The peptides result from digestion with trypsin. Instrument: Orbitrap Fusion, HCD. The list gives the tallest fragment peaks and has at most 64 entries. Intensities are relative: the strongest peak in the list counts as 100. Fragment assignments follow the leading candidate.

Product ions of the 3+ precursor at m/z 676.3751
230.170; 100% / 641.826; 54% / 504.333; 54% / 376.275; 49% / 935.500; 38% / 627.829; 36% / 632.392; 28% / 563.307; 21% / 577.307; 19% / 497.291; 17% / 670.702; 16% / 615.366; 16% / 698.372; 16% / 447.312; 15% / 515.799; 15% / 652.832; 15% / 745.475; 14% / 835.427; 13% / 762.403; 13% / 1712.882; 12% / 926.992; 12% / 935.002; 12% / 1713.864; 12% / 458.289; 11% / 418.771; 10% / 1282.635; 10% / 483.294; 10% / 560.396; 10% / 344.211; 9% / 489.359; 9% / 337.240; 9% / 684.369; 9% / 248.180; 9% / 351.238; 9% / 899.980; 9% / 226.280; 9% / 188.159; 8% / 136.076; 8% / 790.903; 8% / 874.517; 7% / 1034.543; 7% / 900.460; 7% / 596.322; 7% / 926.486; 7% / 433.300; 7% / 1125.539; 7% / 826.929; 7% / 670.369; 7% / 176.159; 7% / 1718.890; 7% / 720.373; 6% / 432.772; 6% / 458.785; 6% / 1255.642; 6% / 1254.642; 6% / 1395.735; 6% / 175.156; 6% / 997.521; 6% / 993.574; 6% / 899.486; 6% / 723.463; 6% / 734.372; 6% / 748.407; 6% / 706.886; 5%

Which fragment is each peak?
376.28  y1 +K[TMT6plex]
447.31  y2 +A
504.33  y3 +G
632.39  y4 +Q
745.48  y5 +L
874.52  y6 +E
1034.54  y7 +C[Carbamidomethyl]
344.21  b1 +[TMT6plex]-N
351.24  b2(2+) +K[TMT6plex]
432.77  b3(2+) +Y
993.57  b4 +E
497.29  b4(2+)
577.31  b5(2+) +C[Carbamidomethyl]
1282.64  b6 +E
641.83  b6(2+)
1395.74  b7 +L
698.37  b7(2+)
762.40  b8(2+) +Q
790.90  b9(2+) +G
615.37  y4-17
670.37  precursor-18(3+)
670.70  precursor-17(3+)
136.08  imm Y
230.17  intact tag

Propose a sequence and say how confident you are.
{"[TMT6plex]-NK[TMT6plex]YEC[Carbamidomethyl]ELQGAK[TMT6plex]": "99%"}

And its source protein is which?
Breast cancer metastasis-suppressor 1 (BRMS1, Q9HCU9), residues 132 to 142.